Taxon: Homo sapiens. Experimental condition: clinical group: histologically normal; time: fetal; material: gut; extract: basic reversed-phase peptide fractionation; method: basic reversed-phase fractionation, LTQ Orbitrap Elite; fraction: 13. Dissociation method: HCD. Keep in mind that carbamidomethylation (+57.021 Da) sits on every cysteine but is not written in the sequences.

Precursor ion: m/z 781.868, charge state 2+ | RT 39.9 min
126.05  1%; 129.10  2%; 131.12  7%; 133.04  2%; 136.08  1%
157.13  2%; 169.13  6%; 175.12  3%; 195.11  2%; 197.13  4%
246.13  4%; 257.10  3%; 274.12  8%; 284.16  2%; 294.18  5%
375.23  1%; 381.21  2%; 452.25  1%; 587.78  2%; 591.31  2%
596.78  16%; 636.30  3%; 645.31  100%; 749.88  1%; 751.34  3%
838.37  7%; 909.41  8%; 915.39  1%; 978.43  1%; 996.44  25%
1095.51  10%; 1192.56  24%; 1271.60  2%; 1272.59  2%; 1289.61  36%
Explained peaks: 133.04: C(cam) immonium; 169.13: int. PV-CO; 175.12: y1; 195.11: int. PP; 197.13: int. PV; 246.13: a2; 274.12: b2; 284.16: int. PVS; 294.18: int. PPV; 375.23: y3; 381.21: int. PPVS; 452.25: int. PPVSA; 587.78: y11-H2O++; 591.31: y5; 596.78: y11++; 645.31: y12++; 751.34: y6; 838.37: y7; 909.41: y8; 978.43: y9-H2O; 996.44: y9; 1095.51: y10; 1192.56: y11; 1271.60: y12-H2O; 1272.59: y12-NH3; 1289.61: y12
First choice: LCPPVSASCSEVTR - 99%
Monoisotopic mass: 1561.7229 Da
Cleavages seen: 10 of 13
Organism: Homo sapiens
Precursor neutral mass: 1561.721 Da
Order taken from the database: L1-C2, S10-E11, V12-T13